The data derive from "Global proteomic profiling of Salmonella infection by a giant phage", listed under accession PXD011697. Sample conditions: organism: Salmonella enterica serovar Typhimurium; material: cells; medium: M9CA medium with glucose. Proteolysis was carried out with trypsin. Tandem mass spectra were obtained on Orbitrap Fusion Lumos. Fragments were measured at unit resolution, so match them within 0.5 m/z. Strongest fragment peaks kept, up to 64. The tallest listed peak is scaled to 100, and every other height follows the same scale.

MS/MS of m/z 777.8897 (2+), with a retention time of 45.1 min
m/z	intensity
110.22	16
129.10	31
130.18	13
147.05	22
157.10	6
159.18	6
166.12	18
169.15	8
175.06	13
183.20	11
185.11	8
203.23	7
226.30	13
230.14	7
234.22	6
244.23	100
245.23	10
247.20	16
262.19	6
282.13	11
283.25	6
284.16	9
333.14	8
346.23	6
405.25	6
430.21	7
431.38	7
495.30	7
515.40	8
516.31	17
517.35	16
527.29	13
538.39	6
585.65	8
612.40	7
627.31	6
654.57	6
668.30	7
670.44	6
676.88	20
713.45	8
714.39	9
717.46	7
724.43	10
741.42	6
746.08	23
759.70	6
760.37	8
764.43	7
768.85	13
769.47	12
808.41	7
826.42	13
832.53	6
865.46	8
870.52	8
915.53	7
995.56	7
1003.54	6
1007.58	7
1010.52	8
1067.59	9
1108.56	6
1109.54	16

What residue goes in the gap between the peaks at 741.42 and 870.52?
The spacing of 129.10 matches glutamate (E), whose residue mass is 129.04.

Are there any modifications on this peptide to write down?
No modification to report.

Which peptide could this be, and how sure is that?
TTPFTHETLPADPK, 99%

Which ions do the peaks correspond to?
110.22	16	immonium H
129.10	31	y1-H2O
130.18	13	unknown
147.05	22	y1
157.10	6	unknown
159.18	6	unknown
166.12	18	unknown
169.15	8	unknown
175.06	13	a2
183.20	11	unknown
185.11	8	b2-H2O
203.23	7	b2
226.30	13	y2-H2O
230.14	7	unknown
234.22	6	unknown
244.23	100	y2
245.23	10	unknown
247.20	16	unknown
262.19	6	unknown
282.13	11	b3-H2O
283.25	6	unknown
284.16	9	unknown
333.14	8	unknown
346.23	6	unknown
405.25	6	unknown
430.21	7	y4
431.38	7	unknown
495.30	7	unknown
515.40	8	unknown
516.31	17	unknown
517.35	16	unknown
527.29	13	y5
538.39	6	unknown
585.65	8	unknown
612.40	7	unknown
627.31	6	unknown
654.57	6	unknown
668.30	7	unknown
670.44	6	unknown
676.88	20	y12 2+
713.45	8	unknown
714.39	9	unknown
717.46	7	unknown
724.43	10	y7-NH3
741.42	6	y7
746.08	23	unknown
759.70	6	unknown
760.37	8	unknown
764.43	7	unknown
768.85	13	precursor-H2O 2+
769.47	12	unknown
808.41	7	unknown
826.42	13	unknown
832.53	6	unknown
865.46	8	unknown
870.52	8	y8
915.53	7	b8
995.56	7	unknown
1003.54	6	unknown
1007.58	7	y9
1010.52	8	b9-H2O
1067.59	9	unknown
1108.56	6	y10
1109.54	16	unknown

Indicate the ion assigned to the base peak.
m/z 244.23 is labelled y2, which refers to the last 2 residues (PK), charge 1+.

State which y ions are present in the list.
y1, y2, y4, y5, y7, y8, y9, y10 and y12.

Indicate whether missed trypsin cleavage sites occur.
No missed sites.

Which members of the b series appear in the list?
b2 and b8.